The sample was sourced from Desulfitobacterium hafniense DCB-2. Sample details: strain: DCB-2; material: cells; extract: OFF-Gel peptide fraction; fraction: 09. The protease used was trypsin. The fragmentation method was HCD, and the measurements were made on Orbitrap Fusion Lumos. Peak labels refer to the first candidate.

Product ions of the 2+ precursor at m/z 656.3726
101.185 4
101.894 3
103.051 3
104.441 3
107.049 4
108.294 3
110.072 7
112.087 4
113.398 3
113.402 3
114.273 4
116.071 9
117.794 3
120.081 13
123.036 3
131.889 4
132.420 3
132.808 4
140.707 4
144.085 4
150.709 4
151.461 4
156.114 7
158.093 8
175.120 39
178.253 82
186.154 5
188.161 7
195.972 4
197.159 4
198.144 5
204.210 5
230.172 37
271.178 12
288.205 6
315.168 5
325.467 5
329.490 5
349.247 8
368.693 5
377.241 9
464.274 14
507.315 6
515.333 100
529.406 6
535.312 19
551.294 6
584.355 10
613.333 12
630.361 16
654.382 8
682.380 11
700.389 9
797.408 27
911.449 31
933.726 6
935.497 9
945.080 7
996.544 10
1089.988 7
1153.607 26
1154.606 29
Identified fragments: y1 at 175.120, y2 at 288.205, y5 at 515.333, y6 at 630.361, y9 at 935.497, b1 at 377.241, b2 at 464.274, b3 at 535.312, b4 at 682.380, b5 at 797.408, b7 at 911.449, y1-NH3 at 158.093, y2-NH3 at 271.178, y6-NH3 at 613.333, a1 at 349.247, a3 at 507.315, a4 at 654.382, R-NH3 immonium at 112.087, F immonium at 120.081, whole tag at 230.172
Sequence: (+229.16)-FSAFN(+0.98)GGILR
P(correct): 99%
Formula: C58[13C]4H95N14[15N]O16 | Calculated mass: 1310.7186 Da | Mass error: +9.2 ppm | Intensity explained: 54% | Bonds covered: 8 of 9 | From protein: Inner-membrane translocator (Dhaf_2829, B8FXD4) | Protein positions: 288-297 | Measured neutral mass: 1310.731 Da | Stretches of unproven order: none